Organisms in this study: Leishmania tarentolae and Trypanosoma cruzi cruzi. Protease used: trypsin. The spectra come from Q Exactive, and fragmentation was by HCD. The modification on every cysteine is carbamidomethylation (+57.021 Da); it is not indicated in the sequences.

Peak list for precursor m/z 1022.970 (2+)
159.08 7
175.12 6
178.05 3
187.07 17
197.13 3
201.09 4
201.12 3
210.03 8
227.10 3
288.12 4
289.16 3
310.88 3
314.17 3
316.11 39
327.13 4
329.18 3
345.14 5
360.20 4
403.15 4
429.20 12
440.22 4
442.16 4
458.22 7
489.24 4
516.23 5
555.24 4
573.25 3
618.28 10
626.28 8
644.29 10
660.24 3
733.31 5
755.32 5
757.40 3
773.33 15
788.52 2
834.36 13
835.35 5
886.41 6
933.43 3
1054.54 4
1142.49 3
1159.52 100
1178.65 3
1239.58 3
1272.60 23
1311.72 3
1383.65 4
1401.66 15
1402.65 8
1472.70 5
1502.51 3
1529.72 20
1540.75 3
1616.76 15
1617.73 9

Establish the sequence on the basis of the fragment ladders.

The uncharged mass of the precursor at m/z 1022.970 (2+) is 2043.925 Da.

y series, C-terminal residue first, counted from water plus a proton (19.018):
y1 175.12: +156.10 = R
y2 289.16: +114.04 = N
y3 360.20: +71.04 = A
y4 489.24: +129.04 = E
y5 618.28: +129.04 = E
y6 733.31: +115.03 = D
y7 834.36: +101.05 = T
y8 933.43: +99.07 = V
y10 1159.52: +226.09 = a gap that could be E + P
y11 1272.60: +113.08 = L/I
From the end of the y ladder to the whole peptide (MH+): 772.33 = a gap (residues unknown)

Stepping through the b ions from the N-terminus, beginning from a proton (1.007):
b 187.07: +186.06 = a gap that could be W, or A + D, or E + G
b 316.11: +129.04 = E
b 429.20: +113.09 = L/I
b 516.23: +87.03 = S
b 573.25: +57.02 = G
b 644.29: +71.04 = A
b 773.33: +129.04 = E
b 886.41: +113.08 = L/I

Together the steps give [186.06]ELSGAEL[226.09]VTDEEANR, with each open stretch written as its mass. I and L are not distinguished.

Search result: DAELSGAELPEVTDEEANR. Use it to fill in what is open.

DA weighs 186.064, for the gap of 186.06.
PE weighs 226.095, for the gap of 226.09.
Total: 2043.923 Da calculated, 2043.925 Da from the precursor.

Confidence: 99%
Ions assigned: 175.12: y1 +R, 289.16: y2 +N, 360.20: y3 +A, 489.24: y4 +E, 618.28: y5 +E, 733.31: y6 +D, 834.36: y7 +T, 933.43: y8 +V, 1159.52: y10 +PE, 1272.60: y11 +L, 1401.66: y12 +E, 1472.70: y13 +A, 1529.72: y14 +G, 1616.76: y15 +S, 187.07: b2 +DA, 316.11: b3 +E, 429.20: b4 +L, 516.23: b5 +S, 573.25: b6 +G, 644.29: b7 +A, 773.33: b8 +E, 886.41: b9 +L, 1142.49: y10-NH3, 1383.65: y12-H2O, 555.24: b6-H2O, 626.28: b7-H2O, 755.32: b8-H2O, 159.08: a2, 288.12: a3, 201.09: int. AE, 201.12: int. LS, 227.10: int. PE, 314.17: int. AEL, 329.18: int. LSGA, 345.14: int. SGAE